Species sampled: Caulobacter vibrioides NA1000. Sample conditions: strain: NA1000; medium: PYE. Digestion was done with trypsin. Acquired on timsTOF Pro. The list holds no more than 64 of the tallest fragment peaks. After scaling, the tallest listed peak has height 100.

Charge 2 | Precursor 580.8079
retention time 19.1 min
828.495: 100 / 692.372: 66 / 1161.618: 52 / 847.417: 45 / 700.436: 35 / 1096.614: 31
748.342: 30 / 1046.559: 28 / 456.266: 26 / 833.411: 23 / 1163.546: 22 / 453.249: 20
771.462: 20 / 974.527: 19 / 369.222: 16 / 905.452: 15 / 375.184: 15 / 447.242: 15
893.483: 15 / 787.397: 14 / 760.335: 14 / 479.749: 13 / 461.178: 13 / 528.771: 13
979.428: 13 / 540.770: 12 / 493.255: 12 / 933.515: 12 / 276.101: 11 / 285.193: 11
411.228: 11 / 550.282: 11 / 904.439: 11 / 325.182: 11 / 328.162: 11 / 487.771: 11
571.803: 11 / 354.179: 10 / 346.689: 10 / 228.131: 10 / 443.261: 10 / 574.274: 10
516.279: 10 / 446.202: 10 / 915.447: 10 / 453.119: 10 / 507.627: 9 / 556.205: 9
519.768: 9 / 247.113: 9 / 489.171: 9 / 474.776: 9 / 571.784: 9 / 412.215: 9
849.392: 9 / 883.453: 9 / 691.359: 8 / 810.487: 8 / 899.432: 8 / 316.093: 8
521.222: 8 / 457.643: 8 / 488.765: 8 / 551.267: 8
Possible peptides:
1. NAM[+15.9949]GAQAVALAK: 90%
Elemental formula: C48H85N15O16S
Calculated mass: 1159.6019 Da
Intensity explained: 23%
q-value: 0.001
Species: Caulobacter vibrioides
Neutral mass: 1159.601 Da
Residues the ladder does not order: A2-M3, Q6-K12
Labelled peaks:
int. AM[+15.9949]G: 276.10
b3-17: 316.09
b5: 461.18
y10-17^2: 479.75
p-18^2: 571.80
y7: 700.44
y8: 771.46
y9: 828.50
y11: 1046.56